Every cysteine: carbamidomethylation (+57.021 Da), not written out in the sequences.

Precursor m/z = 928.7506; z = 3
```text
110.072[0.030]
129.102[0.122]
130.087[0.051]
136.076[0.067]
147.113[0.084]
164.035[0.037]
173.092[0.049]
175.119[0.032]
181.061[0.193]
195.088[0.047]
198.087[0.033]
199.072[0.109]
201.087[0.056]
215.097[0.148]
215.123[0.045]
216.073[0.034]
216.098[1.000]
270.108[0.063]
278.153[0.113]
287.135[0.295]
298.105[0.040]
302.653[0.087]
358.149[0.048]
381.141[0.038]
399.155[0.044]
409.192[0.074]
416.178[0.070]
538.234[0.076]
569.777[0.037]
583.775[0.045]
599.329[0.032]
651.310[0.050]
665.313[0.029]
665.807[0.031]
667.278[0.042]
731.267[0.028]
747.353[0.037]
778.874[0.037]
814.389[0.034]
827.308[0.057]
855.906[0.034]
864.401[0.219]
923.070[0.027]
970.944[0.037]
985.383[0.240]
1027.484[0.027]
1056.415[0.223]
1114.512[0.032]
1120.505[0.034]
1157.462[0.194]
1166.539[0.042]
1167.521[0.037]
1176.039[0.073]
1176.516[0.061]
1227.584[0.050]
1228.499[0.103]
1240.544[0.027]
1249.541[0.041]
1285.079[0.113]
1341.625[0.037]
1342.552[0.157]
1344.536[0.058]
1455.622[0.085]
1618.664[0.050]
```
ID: SQAET[Formyl]GEIKGHYLNATAGTCEEMMK (very likely)
Modified residues: formylation on T5
Monoisotopic mass: 2783.2201 Da
Bonds covered: 19 of 24
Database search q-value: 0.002
Observed mass: 2783.230 Da
Ion assignments:
```text
110.072[0.030] immonium H
129.102[0.122] y1-H2O
130.087[0.051] y1-NH3
136.076[0.067] immonium Y
147.113[0.084] y1
164.035[0.037] unknown
173.092[0.049] internal AT
175.119[0.032] unknown
181.061[0.193] unknown
195.088[0.047] internal GH
198.087[0.033] b2-H2O
199.072[0.109] b2-NH3
201.087[0.056] internal AE
215.097[0.148] unknown
215.123[0.045] unknown
216.073[0.034] unknown
216.098[1.000] b2
270.108[0.063] b3-NH3
278.153[0.113] y2
287.135[0.295] b3
298.105[0.040] unknown
302.653[0.087] unknown
358.149[0.048] internal GHY
381.141[0.038] unknown
399.155[0.044] b4-NH3
409.192[0.074] y3
416.178[0.070] b4
538.234[0.076] y4
569.777[0.037] unknown
583.775[0.045] b11^2
599.329[0.032] unknown
651.310[0.050] unknown
665.313[0.029] b12^2
665.807[0.031] unknown
667.278[0.042] y5
731.267[0.028] unknown
747.353[0.037] unknown
778.874[0.037] b14^2
814.389[0.034] b15^2
827.308[0.057] y6
855.906[0.034] b16-H2O^2
864.401[0.219] unknown
923.070[0.027] precursor-NH3^3
970.944[0.037] y17^2
985.383[0.240] y8
1027.484[0.027] y18^2
1056.415[0.223] y9
1114.512[0.032] unknown
1120.505[0.034] y20^2
1157.462[0.194] y10
1166.539[0.042] b11
1167.521[0.037] unknown
1176.039[0.073] y21-H2O^2
1176.516[0.061] y21-NH3^2
1227.584[0.050] unknown
1228.499[0.103] y11
1240.544[0.027] y22-H2O^2
1249.541[0.041] y22^2
1285.079[0.113] y23^2
1341.625[0.037] unknown
1342.552[0.157] y12
1344.536[0.058] unknown
1455.622[0.085] y13
1618.664[0.050] y14
```

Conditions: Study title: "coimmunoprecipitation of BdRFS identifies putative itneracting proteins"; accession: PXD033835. Organism: Brachypodium distachyon. Experimental condition: material: leaf; health: healthy; extract: co-immunoprecipitation eluate, in-gel trypsin digest. Proteolytic enzyme: trypsin. Instrument = Q Exactive HF; fragmentation = HCD.